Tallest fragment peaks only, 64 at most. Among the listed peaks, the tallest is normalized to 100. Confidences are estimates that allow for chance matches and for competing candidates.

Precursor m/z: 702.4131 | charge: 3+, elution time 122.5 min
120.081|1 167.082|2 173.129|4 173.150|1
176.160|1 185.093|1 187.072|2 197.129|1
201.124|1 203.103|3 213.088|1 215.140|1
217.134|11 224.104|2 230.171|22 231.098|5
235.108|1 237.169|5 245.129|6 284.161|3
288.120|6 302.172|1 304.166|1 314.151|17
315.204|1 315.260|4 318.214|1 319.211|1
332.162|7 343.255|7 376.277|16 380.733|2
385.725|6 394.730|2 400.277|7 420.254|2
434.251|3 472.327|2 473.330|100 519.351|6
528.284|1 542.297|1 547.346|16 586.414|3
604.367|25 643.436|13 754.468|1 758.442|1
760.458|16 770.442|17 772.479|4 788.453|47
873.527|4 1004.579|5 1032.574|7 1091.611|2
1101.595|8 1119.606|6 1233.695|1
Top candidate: [TMT6plex]-IGFGPSPFSLTEGLPK[TMT6plex]
P(correct): 90%
PTMs: a TMT 6/10/11-plex tag on the N-terminus and a TMT 6/10/11-plex tag on K16
Formula: C94[13C]8H159N19[15N]2O26
Calculated mass: 2104.1974 Da
Explained intensity: 93%
Cleavages seen: 13 of 15
Protein's organism: Mus musculus
Observed mass: 2104.217 Da
Order not shown by the fragments: P5-S6, P7-F8
Interpreted peaks:
y2	473.330
b6	788.453
b4	604.367
intact tag	230.171
b6-H2O	770.442
int(SPF-H2O)	314.151
a6	760.458
y1	376.277
b3	547.346
y4	643.436
int(PF-CO)	217.134
b9-H2O	1101.595
b2	400.277
int(SPF)	332.162
b1	343.255
b8	1032.574
int(TEG)	288.120
int(PF)	245.129
b9	1119.606
a3	519.351
a8	1004.579
int(TE)	231.098
y2^2	237.169
int(SL-CO)	173.129
y5	772.479
y6	873.527
a1	315.260
y3	586.414
int(SLT-H2O)	284.161
int(TE-CO)	203.103
a9	1091.611
int(PS-H2O)	167.082
int(EG)	187.072
int(LT-H2O)	197.129
imm F	120.081
y5-H2O	754.468
int(PS)	185.093
int(TE-H2O)	213.088
int(SLT)	302.172
int(LT)	215.140
int(FS)	235.108
int(SL)	201.124

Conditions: Source species: Mus musculus. Experimental condition: material: spinal cord, Triton X-100 insoluble fraction; extract: 0.5% Triton X-100 insoluble fraction. Peptides were produced with trypsin as the protease. Run on Orbitrap Fusion Lumos.